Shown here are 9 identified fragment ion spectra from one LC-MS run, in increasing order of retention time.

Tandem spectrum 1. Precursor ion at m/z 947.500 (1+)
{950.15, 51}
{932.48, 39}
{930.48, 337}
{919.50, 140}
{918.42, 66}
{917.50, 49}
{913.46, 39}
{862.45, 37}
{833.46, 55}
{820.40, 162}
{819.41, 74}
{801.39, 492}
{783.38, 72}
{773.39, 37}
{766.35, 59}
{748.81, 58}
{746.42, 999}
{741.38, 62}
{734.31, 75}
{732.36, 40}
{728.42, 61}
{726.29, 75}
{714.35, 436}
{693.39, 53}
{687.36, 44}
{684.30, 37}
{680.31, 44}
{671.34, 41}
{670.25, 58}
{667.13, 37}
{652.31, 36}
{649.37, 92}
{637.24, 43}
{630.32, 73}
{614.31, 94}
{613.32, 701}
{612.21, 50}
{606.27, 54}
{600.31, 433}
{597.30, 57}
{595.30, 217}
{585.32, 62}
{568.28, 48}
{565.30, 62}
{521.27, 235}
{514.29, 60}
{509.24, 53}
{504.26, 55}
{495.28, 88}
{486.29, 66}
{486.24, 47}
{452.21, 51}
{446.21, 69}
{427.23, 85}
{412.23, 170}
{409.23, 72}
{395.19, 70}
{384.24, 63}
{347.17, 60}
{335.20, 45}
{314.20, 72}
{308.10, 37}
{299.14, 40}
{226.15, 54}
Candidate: NSPKWTSK
Estimated confidence: secure
Formula: C42H66N12O13
Theoretical neutral mass: 946.4872 Da
Taxon: Homo sapiens
Observed mass: 946.493 Da
Fragment assignments: 746.42 = y6, 613.32 = b5, 801.39 = b7, 714.35 = b6, 600.31 = int. PKWTS, 930.48 = precursor-NH3, 521.27 = y4, 595.30 = b5-H2O, 412.23 = int. PKW, 614.31 = b5 iso1, 649.37 = y5, 427.23 = b4, 409.23 = b4-H2O, 783.38 = b7-H2O, 585.32 = a5, 728.42 = y6-H2O, 833.46 = y7, 504.26 = y4-NH3, 226.15 = int. PK, 335.20 = y3, 299.14 = b3, 773.39 = a7

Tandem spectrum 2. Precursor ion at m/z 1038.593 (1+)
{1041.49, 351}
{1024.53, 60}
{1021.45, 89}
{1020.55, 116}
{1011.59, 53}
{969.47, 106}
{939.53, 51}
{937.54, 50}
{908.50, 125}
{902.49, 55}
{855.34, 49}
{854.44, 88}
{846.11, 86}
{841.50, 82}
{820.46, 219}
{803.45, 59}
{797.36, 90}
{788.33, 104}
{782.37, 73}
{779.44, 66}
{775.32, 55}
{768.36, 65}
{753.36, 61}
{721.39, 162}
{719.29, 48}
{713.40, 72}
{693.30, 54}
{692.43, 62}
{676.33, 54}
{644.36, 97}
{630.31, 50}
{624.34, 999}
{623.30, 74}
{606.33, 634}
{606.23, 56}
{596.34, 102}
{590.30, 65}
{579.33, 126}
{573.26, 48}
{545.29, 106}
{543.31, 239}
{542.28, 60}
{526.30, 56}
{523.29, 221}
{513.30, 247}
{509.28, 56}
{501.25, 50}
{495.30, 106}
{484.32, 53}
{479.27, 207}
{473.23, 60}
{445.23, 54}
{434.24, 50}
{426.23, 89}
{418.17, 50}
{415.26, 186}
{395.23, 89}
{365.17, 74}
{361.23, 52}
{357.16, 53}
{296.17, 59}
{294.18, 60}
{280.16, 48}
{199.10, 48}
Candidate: TPPVTQPVSL
Estimated confidence: secure
Formula: C47H79N11O15
Theoretical neutral mass: 1037.5757 Da
Taxon: Homo sapiens
Observed mass: 1037.586 Da
Fragment assignments: 624.34 = b6, 606.33 = b6-H2O, 543.31 = y5, 523.29 = int. PPVTQ, 820.46 = b8, 415.26 = y4, 721.39 = b7, 1020.55 = precursor-H2O, 596.34 = a6, 644.36 = y6, 426.23 = int. PVTQ, 395.23 = b4, 294.18 = int. PPV, 296.17 = b3, 803.45 = b8-NH3, 526.30 = y5-NH3, 937.54 = y9, 199.10 = b2

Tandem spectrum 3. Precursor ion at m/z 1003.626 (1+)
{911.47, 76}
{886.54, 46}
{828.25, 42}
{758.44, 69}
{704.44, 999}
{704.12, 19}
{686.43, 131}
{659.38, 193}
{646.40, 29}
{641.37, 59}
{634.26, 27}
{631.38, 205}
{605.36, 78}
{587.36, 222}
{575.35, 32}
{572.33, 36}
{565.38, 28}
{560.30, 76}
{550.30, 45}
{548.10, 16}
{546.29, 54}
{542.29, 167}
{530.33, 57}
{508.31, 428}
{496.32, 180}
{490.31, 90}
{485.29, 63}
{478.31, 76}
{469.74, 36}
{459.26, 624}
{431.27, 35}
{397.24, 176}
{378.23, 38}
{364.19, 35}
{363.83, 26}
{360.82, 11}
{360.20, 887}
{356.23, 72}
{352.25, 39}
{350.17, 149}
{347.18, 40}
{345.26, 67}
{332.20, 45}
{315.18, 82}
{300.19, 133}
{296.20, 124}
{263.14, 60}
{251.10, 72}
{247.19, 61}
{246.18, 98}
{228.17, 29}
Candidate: SLVPVYVKV
Estimated confidence: secure
Formula: C49H82N10O12
Theoretical neutral mass: 1002.6114 Da
Taxon: Homo sapiens
Observed mass: 1002.619 Da
Fragment assignments: 704.44 = y6, 360.20 = int. PVY, 459.26 = int. VPVY, 508.31 = y4, 587.36 = int. PVYVK, 631.38 = a6, 659.38 = b6, 496.32 = b5, 397.24 = b4, 300.19 = b3, 296.20 = int. VPV, 246.18 = y2, 490.31 = y4-H2O, 478.31 = b5-H2O, 758.44 = b7, 345.26 = y3, 641.37 = b6-H2O, 886.54 = b8, 228.17 = y2-H2O

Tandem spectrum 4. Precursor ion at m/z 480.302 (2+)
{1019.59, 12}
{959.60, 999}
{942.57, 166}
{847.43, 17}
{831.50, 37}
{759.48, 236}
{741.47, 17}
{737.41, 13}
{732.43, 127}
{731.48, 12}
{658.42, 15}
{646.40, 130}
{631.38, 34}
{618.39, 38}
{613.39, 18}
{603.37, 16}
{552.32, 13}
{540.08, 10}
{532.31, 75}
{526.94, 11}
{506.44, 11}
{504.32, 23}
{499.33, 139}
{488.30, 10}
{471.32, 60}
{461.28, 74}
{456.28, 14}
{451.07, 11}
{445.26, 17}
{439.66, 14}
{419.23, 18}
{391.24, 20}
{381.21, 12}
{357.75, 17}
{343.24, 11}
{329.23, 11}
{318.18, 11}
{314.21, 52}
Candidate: SLIGKGGSKI
Estimated confidence: probable
Formula: C42H78N12O13
Theoretical neutral mass: 958.5811 Da
Taxon: Homo sapiens
Observed mass: 958.589 Da
Fragment assignments: 959.60 = precursor, 759.48 = y8, 499.33 = b5, 646.40 = y7, 461.28 = y5, 314.21 = b3, 741.47 = y8-H2O, 329.23 = y3-H2O

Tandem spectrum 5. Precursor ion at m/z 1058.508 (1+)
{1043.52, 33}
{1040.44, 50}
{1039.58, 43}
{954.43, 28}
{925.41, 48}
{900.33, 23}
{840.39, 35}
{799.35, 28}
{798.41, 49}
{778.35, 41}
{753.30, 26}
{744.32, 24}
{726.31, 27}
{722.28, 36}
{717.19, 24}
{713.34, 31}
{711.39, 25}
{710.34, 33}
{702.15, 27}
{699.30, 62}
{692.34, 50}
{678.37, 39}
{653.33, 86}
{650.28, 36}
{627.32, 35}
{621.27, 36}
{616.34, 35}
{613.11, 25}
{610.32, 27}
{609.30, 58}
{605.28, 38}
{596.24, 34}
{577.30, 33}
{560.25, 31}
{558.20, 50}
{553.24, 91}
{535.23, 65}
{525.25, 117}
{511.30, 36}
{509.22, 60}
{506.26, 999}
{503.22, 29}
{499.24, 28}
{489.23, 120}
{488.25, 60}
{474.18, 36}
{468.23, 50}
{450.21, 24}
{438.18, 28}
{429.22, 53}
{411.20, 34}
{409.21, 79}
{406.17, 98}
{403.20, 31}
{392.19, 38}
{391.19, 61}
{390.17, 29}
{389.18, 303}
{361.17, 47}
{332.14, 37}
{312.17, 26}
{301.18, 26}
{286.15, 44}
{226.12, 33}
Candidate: NSFGFPQYV
Estimated confidence: secure
Formula: C51H67N11O14
Theoretical neutral mass: 1057.4869 Da
Taxon: Homo sapiens
Observed mass: 1057.501 Da
Fragment assignments: 506.26 = y4, 389.18 = int. PQY, 489.23 = y4-NH3, 525.25 = a5, 406.17 = b4, 553.24 = b5, 653.33 = y5, 409.21 = y3, 535.23 = b5-H2O, 391.19 = y3-H2O, 488.25 = y4-H2O, 778.35 = b7, 650.28 = b6, 840.39 = y7-NH3, 710.34 = y6, 226.12 = int. PQ

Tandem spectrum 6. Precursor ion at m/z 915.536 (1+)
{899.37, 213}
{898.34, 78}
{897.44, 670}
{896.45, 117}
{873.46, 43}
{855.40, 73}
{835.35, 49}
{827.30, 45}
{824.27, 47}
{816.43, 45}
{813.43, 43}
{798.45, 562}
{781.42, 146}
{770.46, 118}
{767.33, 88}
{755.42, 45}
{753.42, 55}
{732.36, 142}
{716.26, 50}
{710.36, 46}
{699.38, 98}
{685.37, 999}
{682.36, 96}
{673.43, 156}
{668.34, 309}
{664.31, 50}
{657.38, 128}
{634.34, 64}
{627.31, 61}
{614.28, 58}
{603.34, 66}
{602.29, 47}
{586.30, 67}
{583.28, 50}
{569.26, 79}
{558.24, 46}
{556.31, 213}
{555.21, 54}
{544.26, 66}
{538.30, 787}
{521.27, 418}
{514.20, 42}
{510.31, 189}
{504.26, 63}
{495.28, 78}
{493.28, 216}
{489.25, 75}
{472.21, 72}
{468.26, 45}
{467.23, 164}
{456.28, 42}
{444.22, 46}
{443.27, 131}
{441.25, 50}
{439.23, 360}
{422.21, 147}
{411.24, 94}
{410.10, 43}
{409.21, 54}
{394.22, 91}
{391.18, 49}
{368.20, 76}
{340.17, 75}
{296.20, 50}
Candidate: AGNPVVFIV
Estimated confidence: secure
Formula: C44H70N10O11
Theoretical neutral mass: 914.5226 Da
Taxon: Homo sapiens
Observed mass: 914.529 Da
Fragment assignments: 685.37 = b7, 538.30 = b6, 798.45 = b8, 521.27 = b6-NH3, 439.23 = b5, 668.34 = b7-NH3, 510.31 = a6, 673.43 = y6, 422.21 = b5-NH3, 781.42 = b8-NH3, 443.27 = int. PVVF, 657.38 = a7, 770.46 = a8, 411.24 = a5, 368.20 = int. GNPV, 340.17 = b4, 296.20 = int. PVV

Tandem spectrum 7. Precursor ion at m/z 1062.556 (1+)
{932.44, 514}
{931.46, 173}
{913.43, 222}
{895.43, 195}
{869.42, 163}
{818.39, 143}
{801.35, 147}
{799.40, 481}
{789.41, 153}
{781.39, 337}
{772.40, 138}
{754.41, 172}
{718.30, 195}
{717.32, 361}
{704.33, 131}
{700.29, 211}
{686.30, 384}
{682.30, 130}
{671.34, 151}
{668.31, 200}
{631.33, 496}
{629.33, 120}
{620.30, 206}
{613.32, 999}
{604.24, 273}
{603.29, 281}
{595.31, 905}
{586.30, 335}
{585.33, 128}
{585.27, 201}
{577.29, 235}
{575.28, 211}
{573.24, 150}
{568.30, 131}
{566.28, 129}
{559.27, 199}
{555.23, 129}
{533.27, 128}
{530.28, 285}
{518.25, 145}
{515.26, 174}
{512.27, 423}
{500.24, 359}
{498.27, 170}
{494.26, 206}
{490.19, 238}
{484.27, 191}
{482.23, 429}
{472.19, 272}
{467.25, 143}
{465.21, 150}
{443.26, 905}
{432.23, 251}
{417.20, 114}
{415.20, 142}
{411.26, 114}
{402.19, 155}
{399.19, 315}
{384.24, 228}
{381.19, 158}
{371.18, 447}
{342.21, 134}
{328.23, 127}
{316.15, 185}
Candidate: TLLDSTWNL
Estimated confidence: secure
Formula: C48H75N11O16
Theoretical neutral mass: 1061.5393 Da
Taxon: Homo sapiens
Observed mass: 1061.549 Da
Fragment assignments: 613.32 = b6-H2O, 443.26 = b4, 631.33 = b6, 799.40 = b7-H2O, 512.27 = b5-H2O, 717.32 = y6-H2O, 530.28 = b5, 603.29 = y5-NH3, 432.23 = y3, 490.19 = int. DSTW, 913.43 = b8-H2O, 620.30 = y5, 718.30 = y6-NH3, 316.15 = int. LDS, 515.26 = y4-H2O, 931.46 = b8, 342.21 = int. LLD, 533.27 = y4, 328.23 = b3, 417.20 = int. LDST

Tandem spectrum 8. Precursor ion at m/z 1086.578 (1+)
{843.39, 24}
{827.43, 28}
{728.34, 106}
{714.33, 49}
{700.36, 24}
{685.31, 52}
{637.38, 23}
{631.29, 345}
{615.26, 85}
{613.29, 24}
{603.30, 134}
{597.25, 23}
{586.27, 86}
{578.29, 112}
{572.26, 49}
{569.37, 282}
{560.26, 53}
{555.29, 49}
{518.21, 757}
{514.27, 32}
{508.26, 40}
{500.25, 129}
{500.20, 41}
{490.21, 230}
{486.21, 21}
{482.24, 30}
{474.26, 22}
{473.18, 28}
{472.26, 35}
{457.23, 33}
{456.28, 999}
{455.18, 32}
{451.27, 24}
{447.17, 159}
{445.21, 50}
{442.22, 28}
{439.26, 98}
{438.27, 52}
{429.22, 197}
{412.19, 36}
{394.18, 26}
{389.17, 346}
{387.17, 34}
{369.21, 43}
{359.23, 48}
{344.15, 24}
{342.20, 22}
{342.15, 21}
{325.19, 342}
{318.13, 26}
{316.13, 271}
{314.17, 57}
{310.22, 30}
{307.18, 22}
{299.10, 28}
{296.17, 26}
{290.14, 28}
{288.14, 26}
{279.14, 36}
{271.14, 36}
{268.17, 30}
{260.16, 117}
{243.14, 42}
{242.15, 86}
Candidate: AMWELPVQI
Estimated confidence: secure
Formula: C51H79N11O13S
Theoretical neutral mass: 1085.5580 Da
Taxon: Homo sapiens
Observed mass: 1085.571 Da
Fragment assignments: 456.28 = y4, 518.21 = b4, 389.17 = b3, 631.29 = b5, 325.19 = int. PVQ, 569.37 = y5, 316.13 = int. WE, 490.21 = a4, 429.22 = int. WEL, 447.17 = int. MWE, 603.30 = a5, 260.16 = y2, 728.34 = b6, 439.26 = y4-NH3, 242.15 = y2-H2O, 560.26 = int. MWEL, 438.27 = y4-H2O, 359.23 = y3, 243.14 = int. EL, 500.20 = b4-H2O, 310.22 = int. LPV, 290.14 = int. MW-CO, 318.13 = int. MW, 288.14 = int. WE-CO, 700.36 = a6

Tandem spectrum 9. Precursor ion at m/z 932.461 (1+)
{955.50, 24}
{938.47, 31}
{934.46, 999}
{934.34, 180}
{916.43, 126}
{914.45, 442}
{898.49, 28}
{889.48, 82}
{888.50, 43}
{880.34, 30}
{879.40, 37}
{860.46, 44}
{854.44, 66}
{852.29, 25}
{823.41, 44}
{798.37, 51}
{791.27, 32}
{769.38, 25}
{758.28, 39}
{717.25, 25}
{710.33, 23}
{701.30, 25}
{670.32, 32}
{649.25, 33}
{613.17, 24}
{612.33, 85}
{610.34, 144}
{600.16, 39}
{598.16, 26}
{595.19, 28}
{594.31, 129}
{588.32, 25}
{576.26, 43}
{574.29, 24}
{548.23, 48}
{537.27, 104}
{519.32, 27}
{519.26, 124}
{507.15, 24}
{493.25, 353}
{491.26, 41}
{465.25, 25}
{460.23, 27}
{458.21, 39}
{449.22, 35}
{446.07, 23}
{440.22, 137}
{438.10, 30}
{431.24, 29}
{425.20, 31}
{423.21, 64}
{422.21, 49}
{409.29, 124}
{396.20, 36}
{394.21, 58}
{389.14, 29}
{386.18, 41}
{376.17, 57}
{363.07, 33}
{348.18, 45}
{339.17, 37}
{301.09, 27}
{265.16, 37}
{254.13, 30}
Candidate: (pyro)-QVAGTPMFV
Estimated confidence: secure
Formula: C43H65N9O12S
Theoretical neutral mass: 931.4473 Da
Taxon: Homo sapiens
Observed mass: 931.454 Da
Fragment assignments: 914.45 = precursor-H2O, 493.25 = y4, 440.22 = b5, 594.31 = y5, 519.26 = b6-H2O, 537.27 = b6, 376.17 = int. PMF, 798.37 = b8-NH3, 422.21 = b5-H2O, 265.16 = y2, 339.17 = b4, 396.20 = y3

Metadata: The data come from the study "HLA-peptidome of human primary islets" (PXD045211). Organism(s): Homo sapiens. The study asks how interferon-alpha changes the HLA class I peptide repertoire presented by pancreatic beta cells, relevant to type 1 diabetes. This dataset holds the validation arm: HLA-I-bound peptides eluted from untreated primary human islet preparations from two non-diabetic donors, each injected twice. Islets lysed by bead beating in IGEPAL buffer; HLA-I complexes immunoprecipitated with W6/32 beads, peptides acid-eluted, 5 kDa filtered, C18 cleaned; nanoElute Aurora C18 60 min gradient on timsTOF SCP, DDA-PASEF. Recorded for this sample: material: pancreatic islets; clinical group: non-diabetic donor; treatment: none (untreated); extract: HLA class I-bound peptides (W6/32 immunoprecipitation). The workflow contained no protease digestion step. Source instrument: timsTOF SCP.